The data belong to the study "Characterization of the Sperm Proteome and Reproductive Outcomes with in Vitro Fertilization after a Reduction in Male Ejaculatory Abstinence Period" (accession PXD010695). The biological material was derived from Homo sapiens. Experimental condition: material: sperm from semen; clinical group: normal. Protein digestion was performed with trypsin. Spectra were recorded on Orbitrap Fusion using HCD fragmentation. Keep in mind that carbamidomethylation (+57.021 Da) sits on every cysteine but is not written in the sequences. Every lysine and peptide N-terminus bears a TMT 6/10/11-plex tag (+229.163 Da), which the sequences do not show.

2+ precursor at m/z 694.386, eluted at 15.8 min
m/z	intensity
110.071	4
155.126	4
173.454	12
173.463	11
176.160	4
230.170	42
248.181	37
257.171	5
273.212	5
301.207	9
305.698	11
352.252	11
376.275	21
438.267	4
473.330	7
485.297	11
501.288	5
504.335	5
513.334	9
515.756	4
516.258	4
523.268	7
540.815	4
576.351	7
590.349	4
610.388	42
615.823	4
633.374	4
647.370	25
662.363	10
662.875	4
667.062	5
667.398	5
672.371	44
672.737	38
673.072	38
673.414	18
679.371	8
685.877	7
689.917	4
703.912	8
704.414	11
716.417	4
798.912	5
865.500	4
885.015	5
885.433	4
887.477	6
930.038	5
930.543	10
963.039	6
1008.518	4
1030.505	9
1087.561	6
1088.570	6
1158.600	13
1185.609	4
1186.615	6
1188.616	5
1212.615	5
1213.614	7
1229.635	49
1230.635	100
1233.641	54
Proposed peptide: unidentified